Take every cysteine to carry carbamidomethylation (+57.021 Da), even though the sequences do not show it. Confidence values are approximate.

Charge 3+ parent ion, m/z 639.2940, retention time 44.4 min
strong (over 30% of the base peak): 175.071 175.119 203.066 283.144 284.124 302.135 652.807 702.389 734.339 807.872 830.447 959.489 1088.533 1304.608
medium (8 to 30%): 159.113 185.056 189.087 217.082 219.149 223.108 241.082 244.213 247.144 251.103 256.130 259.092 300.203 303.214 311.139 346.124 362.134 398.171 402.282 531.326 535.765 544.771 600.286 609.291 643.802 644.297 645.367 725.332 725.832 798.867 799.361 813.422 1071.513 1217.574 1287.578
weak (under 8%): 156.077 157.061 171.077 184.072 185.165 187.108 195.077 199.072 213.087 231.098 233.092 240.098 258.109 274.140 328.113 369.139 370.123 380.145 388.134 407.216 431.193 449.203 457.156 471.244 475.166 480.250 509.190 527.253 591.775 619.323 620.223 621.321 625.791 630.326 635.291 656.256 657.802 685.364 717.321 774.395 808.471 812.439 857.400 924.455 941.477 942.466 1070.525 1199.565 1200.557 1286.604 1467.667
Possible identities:
#1 DSVFYSEEEQGNEVKR	99%
Elemental formula: C81H122N22O32
Calculated mass: 1914.8595 Da
Matched intensity: 92%
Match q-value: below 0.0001
From protein: Vacuolar protein sorting 35 (EHI_002990, A0A8U0WP17)
Protein positions: 7-22
Observed mass: 1914.860 Da
Peak labels: b3-H2O (284.124) | y11++ (652.807) | y12++ (734.339) | y6 (702.389) | FY-CO internal (283.144) | y13++ (807.872) | y11 (1304.608) | y7 (830.447) | y8 (959.489) | b2 (203.066) | a2 (175.071) | y9 (1088.533) | b3 (302.135) | y1 (175.119) | VF-CO internal (219.149) | SE internal (217.082) | b2-H2O (185.056) | y10 (1217.574) | FY internal (311.139) | y10++ (609.291) | SEE internal (346.124) | y9++ (544.771) | y2 (303.214) | y12-NH3++ (725.832) | y3 (402.282) | y7-NH3 (813.422) | y11-NH3++ (644.297) | EE internal (259.092) | y12-H2O++ (725.332) | VF internal (247.144) | SE-CO internal (189.087) | YS-CO internal (223.108) | y10-H2O++ (600.286) | y11-H2O++ (643.802) | YS internal (251.103) | y13-NH3++ (799.361) | YSE-H2O internal (362.134) | y5 (645.367) | y9-H2O++ (535.765) | y9-NH3 (1071.513) | EE-H2O internal (241.082) | SV-CO internal (159.113) | y13-H2O++ (798.867) | FYS internal (398.171) | y4 (531.326) | y11-NH3 (1287.578) | y8++ (480.250) | YS-H2O internal (233.092) | y8-NH3 (942.466) | b4 (449.203) | YSEE internal (509.190) | y6-NH3 (685.364) | a3 (274.140) | y9-H2O (1070.525) | y12 (1467.667) | SEEE internal (475.166) | y14++ (857.400) | y11-H2O (1286.604) | y10-NH3 (1200.557) | EQ-H2O internal (240.098) | SE-H2O internal (199.072) | y8-H2O++ (471.244) | y10-H2O (1199.565) | y8-H2O (941.477) | YSE internal (380.145) | EE-CO internal (231.098) | y7-NH3++ (407.216) | SV internal (187.108) | y7-H2O (812.439) | EQ internal (258.109) | b4-H2O (431.193) | EEE-H2O internal (370.123) | SEE-H2O internal (328.113) | EEE internal (388.134)

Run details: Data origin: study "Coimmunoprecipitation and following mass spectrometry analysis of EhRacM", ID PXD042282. Source organism: Entamoeba histolytica HM-1:IMSS. Sample details: strain: HM-1:IMSS; material: trophozoites; genotype: empty vector (pEhEx-HA mock); treatment: DSP crosslinking; medium: BIS medium; extract: anti-HA co-immunoprecipitation eluate. Protease: trypsin. Instrument for these spectra: Orbitrap Fusion Lumos.